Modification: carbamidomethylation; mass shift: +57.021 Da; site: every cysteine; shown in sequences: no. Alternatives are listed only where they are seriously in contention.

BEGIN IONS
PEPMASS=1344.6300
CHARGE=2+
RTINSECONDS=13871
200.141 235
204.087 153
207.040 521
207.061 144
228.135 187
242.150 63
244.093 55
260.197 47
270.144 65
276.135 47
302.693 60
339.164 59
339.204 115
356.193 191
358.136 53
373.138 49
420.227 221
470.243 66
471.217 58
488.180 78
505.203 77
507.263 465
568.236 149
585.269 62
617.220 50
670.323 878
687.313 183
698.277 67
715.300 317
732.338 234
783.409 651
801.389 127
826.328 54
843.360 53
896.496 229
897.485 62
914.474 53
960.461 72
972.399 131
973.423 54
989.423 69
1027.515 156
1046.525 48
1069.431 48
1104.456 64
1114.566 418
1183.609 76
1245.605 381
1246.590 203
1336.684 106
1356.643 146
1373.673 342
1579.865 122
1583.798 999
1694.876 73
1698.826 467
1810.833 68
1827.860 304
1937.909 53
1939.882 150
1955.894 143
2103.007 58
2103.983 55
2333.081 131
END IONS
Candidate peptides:
#1 NLQDNFQEDPIQMSMIIYSCLK selected as M+1 (strong)
Modifications: only the fixed ones
Formula: C116H183N29O38S3
Monoisotopic mass: 2686.2441 Da
Intensity explained: 75%
Bond coverage: 18 of 21
Source protein: Signal transducer and activator of transcription 1-alpha/beta (STAT1, P42224)
Protein positions: 89-110
Protein's organism: Homo sapiens
Precursor neutral mass: 2687.245 Da (M+1 peak)
Order not fixed by the main ion series: N1-L2, P10-I11, L21-K22
Explained peaks: 1583.798 (y13) | 670.323 (y5) | 783.409 (y6) | 1698.826 (y14) | 507.263 (y4) | 1114.566 (y9) | 1245.605 (y10) | 1373.673 (y11) | 715.300 (b6-NH3) | 1827.860 (y15) | 200.141 (a2) | 732.338 (b6) | 896.496 (y7) | 420.227 (y3) | 356.193 (b3) | 228.135 (b2) | 1027.515 (y8) | 568.236 (b5-NH3) | 1356.643 (y11-NH3) | 1955.894 (y16) | 972.399 (b8-NH3) | 339.204 (int PIQ) | 505.203 (int QDNF) | 989.423 (b8) | 1810.833 (y15-NH3) | 470.243 (int PIQM) | 1104.456 (b9) | 242.150 (int LQ) | 585.269 (b5) | 339.164 (b3-NH3) | 471.217 (b4) | 2103.007 (y17) | 244.093 (int QD) | 358.136 (int QDN) | 843.360 (b7-NH3) | 1937.909 (y16-H2O) | 373.138 (int QED) | 260.197 (y2) | 276.135 (int FQ)

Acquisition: The specimen is from Homo sapiens. Sample details: strain: OVISE; material: cultured cells; genotype: ARID1A mutant with tet-inducible wild-type ARID1A; treatment: doxycycline (ARID1A induction); dose: 1 µg/ml; time: 96 h; medium: RPMI 1640 with 10% fetal calf serum. The proteins underwent trypsin digestion. The spectra were recorded with HCD fragmentation.